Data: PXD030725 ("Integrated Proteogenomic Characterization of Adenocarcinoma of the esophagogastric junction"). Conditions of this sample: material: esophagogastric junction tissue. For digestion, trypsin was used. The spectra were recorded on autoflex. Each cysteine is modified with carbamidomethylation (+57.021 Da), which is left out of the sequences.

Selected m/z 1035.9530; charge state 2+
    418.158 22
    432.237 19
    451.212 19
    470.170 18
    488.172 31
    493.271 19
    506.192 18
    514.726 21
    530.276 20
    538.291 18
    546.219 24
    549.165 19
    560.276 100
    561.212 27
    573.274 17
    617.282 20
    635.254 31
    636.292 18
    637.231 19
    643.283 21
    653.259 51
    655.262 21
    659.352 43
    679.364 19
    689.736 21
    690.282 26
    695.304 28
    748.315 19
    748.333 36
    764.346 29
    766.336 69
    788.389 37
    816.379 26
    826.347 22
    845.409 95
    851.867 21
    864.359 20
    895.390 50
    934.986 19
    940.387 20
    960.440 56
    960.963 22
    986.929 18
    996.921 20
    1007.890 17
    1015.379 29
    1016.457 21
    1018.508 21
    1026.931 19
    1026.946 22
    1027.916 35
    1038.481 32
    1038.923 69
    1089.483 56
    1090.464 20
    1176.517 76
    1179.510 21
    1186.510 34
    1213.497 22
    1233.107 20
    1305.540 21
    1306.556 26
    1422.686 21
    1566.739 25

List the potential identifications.
ASMSEFLESEDGEVEQQR
Match confidence: 99%
Other contenders: n/a

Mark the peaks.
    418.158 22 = ?
    432.237 19 = ?
    451.212 19 = ?
    470.170 18 = ?
    488.172 31 = b5-H2O
    493.271 19 = ?
    506.192 18 = b5
    514.726 21 = ?
    530.276 20 = ?
    538.291 18 = ?
    546.219 24 = ?
    549.165 19 = ?
    560.276 100 = y4
    561.212 27 = ?
    573.274 17 = ?
    617.282 20 = ?
    635.254 31 = b6-H2O
    636.292 18 = ?
    637.231 19 = ?
    643.283 21 = ?
    653.259 51 = b6
    655.262 21 = ?
    659.352 43 = y5
    679.364 19 = ?
    689.736 21 = ?
    690.282 26 = ?
    695.304 28 = ?
    748.315 19 = ?
    748.333 36 = b7-H2O
    764.346 29 = ?
    766.336 69 = b7
    788.389 37 = y6
    816.379 26 = ?
    826.347 22 = ?
    845.409 95 = y7
    851.867 21 = ?
    864.359 20 = ?
    895.390 50 = b8
    934.986 19 = ?
    940.387 20 = ?
    960.440 56 = y8
    960.963 22 = ?
    986.929 18 = ?
    996.921 20 = ?
    1007.890 17 = ?
    1015.379 29 = ?
    1016.457 21 = ?
    1018.508 21 = ?
    1026.931 19 = ?
    1026.946 22 = parent-H2O 2+
    1027.916 35 = ?
    1038.481 32 = ?
    1038.923 69 = ?
    1089.483 56 = y9
    1090.464 20 = ?
    1176.517 76 = y10
    1179.510 21 = ?
    1186.510 34 = ?
    1213.497 22 = ?
    1233.107 20 = ?
    1305.540 21 = y11
    1306.556 26 = ?
    1422.686 21 = ?
    1566.739 25 = ?

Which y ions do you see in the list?
y4, y5, y6, y7, y8, y9, y10 and y11.

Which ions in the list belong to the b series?
b5, b6, b7 and b8.